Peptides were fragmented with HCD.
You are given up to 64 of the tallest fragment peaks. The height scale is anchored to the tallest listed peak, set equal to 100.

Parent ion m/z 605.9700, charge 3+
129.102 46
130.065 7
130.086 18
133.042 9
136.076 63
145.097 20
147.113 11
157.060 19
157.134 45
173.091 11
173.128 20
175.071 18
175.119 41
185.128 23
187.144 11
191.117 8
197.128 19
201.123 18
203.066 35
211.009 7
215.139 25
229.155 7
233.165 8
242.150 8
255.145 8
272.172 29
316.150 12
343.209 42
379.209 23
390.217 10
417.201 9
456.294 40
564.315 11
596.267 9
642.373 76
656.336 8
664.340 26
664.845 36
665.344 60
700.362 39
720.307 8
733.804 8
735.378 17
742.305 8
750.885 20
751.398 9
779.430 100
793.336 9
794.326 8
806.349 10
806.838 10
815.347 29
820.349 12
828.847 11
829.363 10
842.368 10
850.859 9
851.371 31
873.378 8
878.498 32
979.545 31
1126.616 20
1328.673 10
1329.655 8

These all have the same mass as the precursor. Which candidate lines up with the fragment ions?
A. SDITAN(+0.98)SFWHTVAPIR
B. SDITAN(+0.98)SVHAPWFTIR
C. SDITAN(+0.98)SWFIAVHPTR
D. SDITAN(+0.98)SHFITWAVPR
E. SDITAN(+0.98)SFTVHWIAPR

E
Tally of matched b and y ions: 11 for A, 9 for B, 9 for C, 10 for D and 17 for E.

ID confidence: 99%
Interpreted peaks:
y(6): 779.430
y(5): 642.373
int(IA-CO): 157.134
y(3): 343.209
y(1): 175.119
y(4): 456.294
y(12)++: 700.362
y(11)++: 664.845
b(2): 203.066
y(7): 878.498
y(8): 979.545
y(2): 272.172
int(IT): 215.139
int(IA): 185.128
int(TV-CO): 173.128
int(TA-CO): 145.097
y(9): 1126.616
y(13)++: 750.885
int(IT-H2O): 197.128
int(TV): 201.123
a(2): 175.071
b(3): 316.150
int(TA): 173.091
int(IT-CO): 187.144
y(11): 1328.673
y(6)++: 390.217
b(4): 417.201
y(11)-NH3++: 656.336
y(2)-NH3: 255.145